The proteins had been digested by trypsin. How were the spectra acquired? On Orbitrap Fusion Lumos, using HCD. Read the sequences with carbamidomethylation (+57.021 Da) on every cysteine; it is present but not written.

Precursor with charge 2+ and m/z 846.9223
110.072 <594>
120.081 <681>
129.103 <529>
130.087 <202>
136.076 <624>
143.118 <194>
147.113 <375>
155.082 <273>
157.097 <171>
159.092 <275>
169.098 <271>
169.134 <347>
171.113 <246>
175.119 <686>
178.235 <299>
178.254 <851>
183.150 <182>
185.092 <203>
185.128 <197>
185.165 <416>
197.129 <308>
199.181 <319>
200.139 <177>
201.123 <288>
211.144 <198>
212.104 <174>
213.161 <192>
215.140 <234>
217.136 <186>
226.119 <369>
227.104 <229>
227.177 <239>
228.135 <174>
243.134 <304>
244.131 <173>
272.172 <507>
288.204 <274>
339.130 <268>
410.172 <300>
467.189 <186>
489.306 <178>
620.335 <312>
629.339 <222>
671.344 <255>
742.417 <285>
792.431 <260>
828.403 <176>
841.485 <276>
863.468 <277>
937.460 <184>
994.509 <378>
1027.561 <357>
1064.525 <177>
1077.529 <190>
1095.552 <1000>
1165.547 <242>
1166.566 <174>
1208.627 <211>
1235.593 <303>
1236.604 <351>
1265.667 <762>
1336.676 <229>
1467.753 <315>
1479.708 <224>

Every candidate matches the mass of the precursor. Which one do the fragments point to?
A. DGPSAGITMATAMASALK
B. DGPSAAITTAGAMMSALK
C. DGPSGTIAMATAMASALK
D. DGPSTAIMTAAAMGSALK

Option: A; peptide: DGPSAGITMATAMASALK. Matching b and y ions: 10 for A, 3 for B, 7 for C and 2 for D.

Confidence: 0.99
Assigned peaks: 129.10 y1-H2O | 130.09 y1-NH3 | 147.11 y1 | 226.12 internal ATA-H2O | 244.13 internal ATA | 339.13 b4-H2O | 410.17 b5-H2O | 467.19 b6-H2O | 489.31 y5 | 620.34 y6 | 792.43 y8 | 863.47 y9 | 994.51 y10 | 1077.53 y11-H2O | 1095.55 y11 | 1208.63 y12 | 1265.67 y13 | 1336.68 y14